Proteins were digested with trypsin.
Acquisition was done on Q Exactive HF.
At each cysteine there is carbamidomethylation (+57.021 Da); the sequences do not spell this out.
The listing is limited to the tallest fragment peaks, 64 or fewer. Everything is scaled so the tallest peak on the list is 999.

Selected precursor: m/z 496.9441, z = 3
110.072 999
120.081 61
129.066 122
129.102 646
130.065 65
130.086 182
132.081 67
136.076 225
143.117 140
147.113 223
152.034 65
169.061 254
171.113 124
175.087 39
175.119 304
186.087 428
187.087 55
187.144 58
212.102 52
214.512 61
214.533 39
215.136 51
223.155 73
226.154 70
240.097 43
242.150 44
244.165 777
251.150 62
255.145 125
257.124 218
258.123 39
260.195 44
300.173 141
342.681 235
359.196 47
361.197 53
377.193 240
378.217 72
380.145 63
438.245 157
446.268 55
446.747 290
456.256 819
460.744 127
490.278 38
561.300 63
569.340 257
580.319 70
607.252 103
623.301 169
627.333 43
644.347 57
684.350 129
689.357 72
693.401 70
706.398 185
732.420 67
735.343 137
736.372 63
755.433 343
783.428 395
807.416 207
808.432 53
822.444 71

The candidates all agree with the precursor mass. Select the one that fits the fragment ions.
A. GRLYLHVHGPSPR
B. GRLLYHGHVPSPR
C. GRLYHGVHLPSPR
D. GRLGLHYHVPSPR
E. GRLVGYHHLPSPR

Option C, GRLYHGVHLPSPR. Number of matched b and y ions: 3 for A, 2 for B, 10 for C, 2 for D and 6 for E.

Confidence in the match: high, 99%
Fragment matches: 175.12 y1; 456.26 y4; 569.34 y5; 706.40 y6; 490.28 b4; 627.33 b5; 684.35 b6; 342.68 b6(2+); 783.43 b7; 460.74 b8(2+); 255.15 y2-NH3; 438.25 y4-H2O; 755.43 a7; 110.07 imm H; 136.08 imm Y